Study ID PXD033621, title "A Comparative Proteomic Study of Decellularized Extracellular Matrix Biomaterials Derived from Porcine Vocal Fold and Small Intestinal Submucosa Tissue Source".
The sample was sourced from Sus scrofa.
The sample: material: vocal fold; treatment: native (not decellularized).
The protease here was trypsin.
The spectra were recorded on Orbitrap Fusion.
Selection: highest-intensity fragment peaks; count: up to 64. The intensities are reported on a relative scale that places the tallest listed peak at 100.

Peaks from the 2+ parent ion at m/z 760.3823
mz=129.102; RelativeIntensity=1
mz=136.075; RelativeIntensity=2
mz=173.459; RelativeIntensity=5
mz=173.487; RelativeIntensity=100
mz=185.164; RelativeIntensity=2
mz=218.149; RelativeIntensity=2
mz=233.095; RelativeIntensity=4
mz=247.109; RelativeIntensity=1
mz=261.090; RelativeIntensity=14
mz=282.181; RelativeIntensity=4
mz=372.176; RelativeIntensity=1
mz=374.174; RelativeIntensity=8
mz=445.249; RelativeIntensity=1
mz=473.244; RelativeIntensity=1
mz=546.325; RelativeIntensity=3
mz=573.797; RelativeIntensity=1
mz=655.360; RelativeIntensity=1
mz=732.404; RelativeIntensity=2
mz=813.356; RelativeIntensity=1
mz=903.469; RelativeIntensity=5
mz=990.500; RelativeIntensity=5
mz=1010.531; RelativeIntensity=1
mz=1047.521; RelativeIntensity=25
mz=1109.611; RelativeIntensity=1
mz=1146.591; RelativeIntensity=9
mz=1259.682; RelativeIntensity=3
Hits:
1. VC(cm)IVGSGNWGSAIAK, 0.99
Precursor mass error: -0.0 ppm | Explained intensity: 41% | Bond coverage: 8 of 14 | Observed mass: 1518.750 Da
Peak labels: y11 at 1047.521 | b2 at 261.090 | y12 at 1146.591 | b3 at 374.174 | y10 at 990.500 | y9 at 903.469 | a2 at 233.095 | y6 at 546.325 | y13 at 1259.682 | y2 at 218.149 | y7 at 732.404 | y1-H2O at 129.102 | y12^2+ at 573.797 | b4 at 473.244 | a4 at 445.249